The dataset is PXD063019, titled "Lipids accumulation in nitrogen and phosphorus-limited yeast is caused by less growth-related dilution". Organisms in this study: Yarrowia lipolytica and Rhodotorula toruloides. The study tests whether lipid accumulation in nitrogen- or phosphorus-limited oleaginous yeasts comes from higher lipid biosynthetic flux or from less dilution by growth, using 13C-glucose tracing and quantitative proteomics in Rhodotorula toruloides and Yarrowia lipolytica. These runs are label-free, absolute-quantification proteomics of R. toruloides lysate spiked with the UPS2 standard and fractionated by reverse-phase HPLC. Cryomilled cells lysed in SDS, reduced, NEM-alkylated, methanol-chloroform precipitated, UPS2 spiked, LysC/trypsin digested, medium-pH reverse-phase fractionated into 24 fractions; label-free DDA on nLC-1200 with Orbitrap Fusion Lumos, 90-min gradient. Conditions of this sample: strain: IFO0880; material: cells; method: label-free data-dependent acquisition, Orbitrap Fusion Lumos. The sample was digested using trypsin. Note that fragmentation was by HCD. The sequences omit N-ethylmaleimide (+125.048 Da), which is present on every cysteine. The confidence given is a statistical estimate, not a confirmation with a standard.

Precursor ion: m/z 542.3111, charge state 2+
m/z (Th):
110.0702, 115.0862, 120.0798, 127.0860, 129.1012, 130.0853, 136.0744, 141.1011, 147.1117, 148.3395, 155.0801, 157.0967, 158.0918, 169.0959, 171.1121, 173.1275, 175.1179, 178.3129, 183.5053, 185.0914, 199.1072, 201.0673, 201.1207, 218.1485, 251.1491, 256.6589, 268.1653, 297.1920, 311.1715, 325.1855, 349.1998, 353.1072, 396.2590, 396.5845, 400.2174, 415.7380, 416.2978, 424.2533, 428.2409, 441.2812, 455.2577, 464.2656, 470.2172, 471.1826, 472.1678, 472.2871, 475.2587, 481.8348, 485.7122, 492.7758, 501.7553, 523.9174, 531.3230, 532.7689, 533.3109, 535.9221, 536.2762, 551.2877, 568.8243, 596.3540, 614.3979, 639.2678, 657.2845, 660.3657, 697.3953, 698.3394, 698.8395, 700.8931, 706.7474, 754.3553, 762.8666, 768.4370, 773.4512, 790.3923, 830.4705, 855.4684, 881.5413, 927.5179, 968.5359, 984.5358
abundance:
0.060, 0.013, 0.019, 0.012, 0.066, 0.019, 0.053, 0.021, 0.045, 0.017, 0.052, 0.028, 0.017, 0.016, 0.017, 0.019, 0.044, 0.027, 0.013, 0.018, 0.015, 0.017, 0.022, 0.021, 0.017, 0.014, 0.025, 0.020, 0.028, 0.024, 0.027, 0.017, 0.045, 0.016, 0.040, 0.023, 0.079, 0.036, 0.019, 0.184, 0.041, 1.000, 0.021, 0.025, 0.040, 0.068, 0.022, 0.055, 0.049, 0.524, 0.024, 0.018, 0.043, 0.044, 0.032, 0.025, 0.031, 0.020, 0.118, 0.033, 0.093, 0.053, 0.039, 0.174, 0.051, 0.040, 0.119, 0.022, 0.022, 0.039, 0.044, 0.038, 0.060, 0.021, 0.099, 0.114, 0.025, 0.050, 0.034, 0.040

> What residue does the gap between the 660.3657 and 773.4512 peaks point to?
Difference 113.0855, in line with leucine or isoleucine (L/I) (residue mass 113.0841).

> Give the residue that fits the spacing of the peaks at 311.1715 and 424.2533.
The gap amounts to 113.0818; the matching residue is leucine or isoleucine (L/I) at residue mass 113.0841.

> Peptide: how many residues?
A total of 10 residues.

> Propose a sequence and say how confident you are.
VGPGIEDLRK
Estimated confidence: secure, 99%

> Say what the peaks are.
127.0860 GP-CO internal; 129.1012 a2; 130.0853 y1-NH3; 147.1117 y1; 155.0801 GP internal; 157.0967 b2; 171.1121 GI internal; 268.1653 PGI internal; 311.1715 b4; 325.1855 GPGI internal; 396.2590 a5; 415.7380 y7(2+); 416.2978 y3; 424.2533 b5; 455.2577 y8-H2O(2+); 464.2656 y8(2+); 492.7758 y9(2+); 531.3230 y4; 533.3109 parent-H2O(2+); 660.3657 y5; 773.4512 y6; 830.4705 y7; 927.5179 y8; 984.5358 y9

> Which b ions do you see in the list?
b2, b4 and b5.

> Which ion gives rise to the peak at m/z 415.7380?
Assignment for m/z 415.7380: y7(2+), i.e. the last 7 residues (GIEDLRK), charge 2+.

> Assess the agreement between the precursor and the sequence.
Error -0.7 ppm vs. calculated m/z 542.3115.